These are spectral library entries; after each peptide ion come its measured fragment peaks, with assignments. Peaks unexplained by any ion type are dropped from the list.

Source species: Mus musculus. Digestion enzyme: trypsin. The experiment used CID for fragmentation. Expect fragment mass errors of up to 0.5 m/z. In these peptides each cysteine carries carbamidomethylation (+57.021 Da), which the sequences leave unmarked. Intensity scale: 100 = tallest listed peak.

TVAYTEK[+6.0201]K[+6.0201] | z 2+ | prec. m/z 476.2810
752.44|22 "y6 iso1"
751.41|100 "y6"
733.40|6 "y6-H2O"
681.36|5 "y5 iso1"
680.32|16 "y5"
665.23|5 "b6"
648.28|3 "b6-H2O iso1"
647.35|10 "b6-H2O"
517.34|10 "y4"
467.20|26 "prec-H2O++"
435.14|4 "b4"
287.28|18 "y2"
272.18|6 "b3"
269.28|4 "y2-H2O"
201.13|23 "b2"
173.10|55 "a2"
Probability: 0.98